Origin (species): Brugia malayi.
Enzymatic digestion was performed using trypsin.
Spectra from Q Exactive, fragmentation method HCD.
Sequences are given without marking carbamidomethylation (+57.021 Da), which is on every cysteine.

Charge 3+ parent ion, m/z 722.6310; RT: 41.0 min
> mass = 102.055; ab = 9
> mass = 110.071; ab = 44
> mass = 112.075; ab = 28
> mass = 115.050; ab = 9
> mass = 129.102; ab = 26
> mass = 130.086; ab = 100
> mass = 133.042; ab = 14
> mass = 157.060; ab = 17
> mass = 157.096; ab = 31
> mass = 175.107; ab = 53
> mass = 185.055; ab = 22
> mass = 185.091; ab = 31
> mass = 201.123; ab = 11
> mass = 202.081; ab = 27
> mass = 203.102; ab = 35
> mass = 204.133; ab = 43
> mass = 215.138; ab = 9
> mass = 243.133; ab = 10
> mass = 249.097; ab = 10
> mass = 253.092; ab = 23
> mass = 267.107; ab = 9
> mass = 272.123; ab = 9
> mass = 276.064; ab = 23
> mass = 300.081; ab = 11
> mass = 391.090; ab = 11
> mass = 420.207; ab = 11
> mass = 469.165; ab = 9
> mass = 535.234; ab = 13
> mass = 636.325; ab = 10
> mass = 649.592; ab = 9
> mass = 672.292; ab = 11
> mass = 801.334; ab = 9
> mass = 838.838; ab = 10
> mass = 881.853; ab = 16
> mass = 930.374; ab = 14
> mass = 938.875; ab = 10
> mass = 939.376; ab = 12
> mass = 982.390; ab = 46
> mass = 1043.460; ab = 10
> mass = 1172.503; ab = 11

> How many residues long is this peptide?
It has 19 residues.

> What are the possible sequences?
* TTSNSDCDIEIEEHDTDGK, firm

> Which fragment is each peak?
102.06 is imm(E), 110.07 is imm(H), 129.10 is y1-H2O, 130.09 is y1-NH3, 133.04 is imm(C(cam)), 175.11 is a2, 185.09 is b2-H2O, 202.08 is int. SN, 203.10 is b2, 204.13 is y2, 215.14 is int. IE-CO, 243.13 is int. IE, 249.10 is int. EH-H2O, 253.09 is int. HD, 267.11 is int. EH, 272.12 is b3-H2O, 276.06 is int. DC, 391.09 is int. DCD, 420.21 is y4, 469.17 is int. HDTD, 535.23 is y5, 672.29 is y6, 801.33 is y7, 881.85 is y15²⁺, 930.37 is y8, 938.88 is y16²⁺, 939.38 is y16²⁺ M+1, 982.39 is y17²⁺, 1043.46 is y9, 1172.50 is y10

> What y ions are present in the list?
y2, y4, y5, y6, y7, y8, y9, y10, y15, y16 and y17.

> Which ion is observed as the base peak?
That peak, m/z 130.086, is y1-NH3: the last residue (K), charge 1+ after loss of ammonia.

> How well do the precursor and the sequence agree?
The computed m/z is 722.6307; the error is therefore +0.4 ppm.

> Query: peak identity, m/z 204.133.
The signal at m/z 204.133 is annotated y2: the last 2 residues (GK), charge 1+.